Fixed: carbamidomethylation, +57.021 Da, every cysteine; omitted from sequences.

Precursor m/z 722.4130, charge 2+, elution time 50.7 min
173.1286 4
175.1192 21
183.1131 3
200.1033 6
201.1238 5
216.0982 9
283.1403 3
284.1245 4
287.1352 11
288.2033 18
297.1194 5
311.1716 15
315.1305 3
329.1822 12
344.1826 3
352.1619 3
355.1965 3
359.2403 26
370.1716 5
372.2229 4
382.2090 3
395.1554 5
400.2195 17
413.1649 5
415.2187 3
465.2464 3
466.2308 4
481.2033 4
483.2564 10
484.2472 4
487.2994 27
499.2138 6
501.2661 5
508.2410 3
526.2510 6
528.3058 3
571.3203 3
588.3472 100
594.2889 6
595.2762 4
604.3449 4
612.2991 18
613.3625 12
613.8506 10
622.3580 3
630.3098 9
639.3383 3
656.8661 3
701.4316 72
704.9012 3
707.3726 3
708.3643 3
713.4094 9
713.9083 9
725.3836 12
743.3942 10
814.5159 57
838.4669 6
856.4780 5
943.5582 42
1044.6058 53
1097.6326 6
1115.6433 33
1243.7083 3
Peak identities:
| m/z | ion |
|---|---|
| 175.12 | y1 +R |
| 288.20 | y2 +L |
| 359.24 | y3 +A |
| 487.30 | y4 +Q |
| 588.35 | y5 +T |
| 701.43 | y6 +I |
| 814.52 | y7 +L |
| 943.56 | y8 +E |
| 1044.61 | y9 +T |
| 1115.64 | y10 +A |
| 1243.71 | y11 +Q |
| 622.36 | y11^2+ |
| 201.12 | b2 +LS |
| 329.18 | b3 +Q |
| 400.22 | b4 +A |
| 501.27 | b5 +T |
| 630.31 | b6 +E |
| 743.39 | b7 +L |
| 856.48 | b8 +I |
| 571.32 | y5-NH3 |
| 1097.63 | y10-H2O |
| 656.87 | y12-H2O^2+ |
| 183.11 | b2-H2O |
| 311.17 | b3-H2O |
| 382.21 | b4-H2O |
| 483.26 | b5-H2O |
| 612.30 | b6-H2O |
| 725.38 | b7-H2O |
| 838.47 | b8-H2O |
| 173.13 | a2 |
| 372.22 | a4 |
| 713.41 | p-H2O^2+ |
| 200.10 | int QA |
| 216.10 | int SQ |
| 287.14 | int SQA |
| 344.18 | int TEL |
| 415.22 | int ATEL |
| 713.91 | p-H2O^2+ 13C |
Likeliest peptide: LSQATELITQALR (prob. 99%)
Mods: none
Calculated monoisotopic mass: 1442.8093 Da
Precursor error: +1.5 ppm
Bonds covered: 11 of 12
Protein: Sorting nexin-15 (SNX15, Q9NRS6)
Location: 269-281
Organism: Homo sapiens
Neutral mass: 1442.811 Da
Residues whose order the peaks leave open: L1-S2

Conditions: Sample from Homo sapiens. The technique used to fragment the peptides was HCD.